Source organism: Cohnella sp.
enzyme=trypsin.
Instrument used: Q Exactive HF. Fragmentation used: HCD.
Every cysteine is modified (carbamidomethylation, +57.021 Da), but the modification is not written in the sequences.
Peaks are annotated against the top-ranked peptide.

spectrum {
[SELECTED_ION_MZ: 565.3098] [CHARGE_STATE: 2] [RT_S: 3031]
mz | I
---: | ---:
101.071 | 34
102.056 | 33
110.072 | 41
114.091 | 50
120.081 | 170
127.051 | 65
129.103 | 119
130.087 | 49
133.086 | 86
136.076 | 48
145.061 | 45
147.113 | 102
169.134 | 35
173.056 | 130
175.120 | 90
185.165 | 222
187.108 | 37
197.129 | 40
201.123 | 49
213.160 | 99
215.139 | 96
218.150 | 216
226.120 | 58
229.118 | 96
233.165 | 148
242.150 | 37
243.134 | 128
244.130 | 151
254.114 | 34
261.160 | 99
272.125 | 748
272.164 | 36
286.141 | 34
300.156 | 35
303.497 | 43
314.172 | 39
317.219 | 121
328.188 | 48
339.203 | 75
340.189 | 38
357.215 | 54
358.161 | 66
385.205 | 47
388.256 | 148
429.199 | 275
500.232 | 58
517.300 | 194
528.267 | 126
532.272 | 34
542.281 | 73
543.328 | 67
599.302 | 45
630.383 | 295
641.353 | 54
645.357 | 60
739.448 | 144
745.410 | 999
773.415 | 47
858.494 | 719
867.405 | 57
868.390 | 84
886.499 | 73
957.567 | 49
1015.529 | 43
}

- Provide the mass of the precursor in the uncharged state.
  1128.605 Da. Working: subtract the proton mass 1.00728 from the m/z, then multiply by 2.

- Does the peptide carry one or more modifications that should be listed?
  No reportable modification.

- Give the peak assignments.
  y1 +K (147.113), y2 +A (218.150), y3 +V (317.219), y4 +A (388.256), y5 +E (517.300), y6 +I (630.383), y7 +D (745.410), y8 +L (858.494), y9 +V (957.567), b2 +GD (173.056), b3 +V (272.125), b4 +L (385.205), b5 +D (500.232), y1-18 (129.103), y1-17 (130.087), y2-17 (201.123), b3-18 (254.114), a2 (145.061), a3 (244.130), a4 (357.215), internal VL-28 (185.165), internal VL (213.160), internal IE-28 (215.139), internal LD (229.118), internal AVA (242.150), internal IE (243.134), internal EAV (300.156), internal IEA (314.172), internal DVL (328.188), internal DIE (358.161), internal DIEA (429.199), imm(E) (102.056)

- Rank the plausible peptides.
  - GDVLDIEAVAK | 99%